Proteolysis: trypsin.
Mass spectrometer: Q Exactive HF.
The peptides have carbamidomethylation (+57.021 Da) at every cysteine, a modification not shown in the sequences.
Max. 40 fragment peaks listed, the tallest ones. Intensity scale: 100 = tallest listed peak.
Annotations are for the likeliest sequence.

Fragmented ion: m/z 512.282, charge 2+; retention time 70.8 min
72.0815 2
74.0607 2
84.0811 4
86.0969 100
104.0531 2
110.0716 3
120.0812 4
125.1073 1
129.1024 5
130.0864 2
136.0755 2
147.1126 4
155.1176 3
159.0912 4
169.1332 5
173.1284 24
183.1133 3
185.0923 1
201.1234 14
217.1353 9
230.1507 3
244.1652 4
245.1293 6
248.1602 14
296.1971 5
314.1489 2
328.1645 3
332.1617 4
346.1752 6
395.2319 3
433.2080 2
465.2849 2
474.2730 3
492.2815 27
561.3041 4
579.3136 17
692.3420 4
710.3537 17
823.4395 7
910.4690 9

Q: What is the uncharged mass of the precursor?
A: 1022.549 Da; that is (m/z − 1.00728) times 2.

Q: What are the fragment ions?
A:
* 147.1126 = y1
* 248.1602 = y2
* 395.2319 = y3
* 492.2815 = y4
* 579.3136 = y5
* 710.3537 = y6
* 823.4395 = y7
* 910.4690 = y8
* 201.1234 = b2
* 129.1024 = y1-18
* 130.0864 = y1-17
* 230.1507 = y2-18
* 474.2730 = y4-18
* 561.3041 = y5-18
* 692.3420 = y6-18
* 183.1133 = b2-18
* 296.1971 = b3-18
* 173.1284 = a2
* 185.0923 = internal SP
* 217.1353 = internal IM-28
* 245.1293 = internal IM
* 328.1645 = internal PFT-18
* 332.1617 = internal SIM
* 346.1752 = internal PFT
* 433.2080 = internal SPFT
* 74.0607 = immonium T
* 84.0811 = immonium K-17
* 86.0969 = immonium L/I
* 104.0531 = immonium M
* 120.0812 = immonium F

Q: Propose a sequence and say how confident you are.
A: LSIMSPFTK
Certainty: 0.99

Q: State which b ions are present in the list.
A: b2.

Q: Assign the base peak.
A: The annotation at m/z 86.0969 is immonium L/I, which stands for the immonium ion of leucine or isoleucine.

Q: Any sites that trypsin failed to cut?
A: Zero.

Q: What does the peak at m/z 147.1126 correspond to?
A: That's y1 at m/z 147.1126, in other words the last residue (K), charge 1+.